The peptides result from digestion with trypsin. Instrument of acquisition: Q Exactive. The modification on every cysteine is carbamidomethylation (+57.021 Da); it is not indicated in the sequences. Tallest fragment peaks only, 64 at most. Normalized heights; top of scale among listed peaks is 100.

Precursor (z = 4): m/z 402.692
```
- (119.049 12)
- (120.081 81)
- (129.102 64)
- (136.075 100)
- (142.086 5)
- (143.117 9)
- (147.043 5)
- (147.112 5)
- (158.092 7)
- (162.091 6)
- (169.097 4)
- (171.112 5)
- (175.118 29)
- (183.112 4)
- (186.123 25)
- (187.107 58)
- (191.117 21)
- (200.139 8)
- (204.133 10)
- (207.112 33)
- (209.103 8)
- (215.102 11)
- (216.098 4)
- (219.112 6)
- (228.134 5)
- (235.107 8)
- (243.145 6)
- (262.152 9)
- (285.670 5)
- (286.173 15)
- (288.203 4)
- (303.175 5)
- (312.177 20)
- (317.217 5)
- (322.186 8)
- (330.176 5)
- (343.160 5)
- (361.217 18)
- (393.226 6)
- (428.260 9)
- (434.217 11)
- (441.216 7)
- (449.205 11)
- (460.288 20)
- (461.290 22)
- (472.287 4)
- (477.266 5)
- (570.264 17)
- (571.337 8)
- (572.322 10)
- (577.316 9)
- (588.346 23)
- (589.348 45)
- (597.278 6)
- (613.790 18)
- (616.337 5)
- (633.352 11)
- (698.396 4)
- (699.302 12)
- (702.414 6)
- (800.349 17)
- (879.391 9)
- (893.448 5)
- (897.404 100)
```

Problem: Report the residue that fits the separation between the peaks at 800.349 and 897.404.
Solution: Difference 97.055, in line with proline (P) (residue mass 97.053).

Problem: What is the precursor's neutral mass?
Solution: Computed: 1606.739 Da. Method: (m/z − 1.00728) × 4.

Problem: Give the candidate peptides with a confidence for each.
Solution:
1. YAFSGGKPTEEEHR, probability 99%

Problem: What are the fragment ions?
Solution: imm(F) = 120.081, imm(Y) = 136.075, y1-17 = 158.092, y1 = 175.118, internal-GK = 186.123, internal-AF-28 = 191.117, a2 = 207.112, internal-AF = 219.112, b2 = 235.107, internal-GGK = 243.145, y2 = 312.177, internal-SGGK = 330.176, y3 = 441.216, y7^2 = 449.205, y4 = 570.264, y11^2 = 613.790, y5 = 699.302, y6 = 800.349, y7-18 = 879.391, y7 = 897.404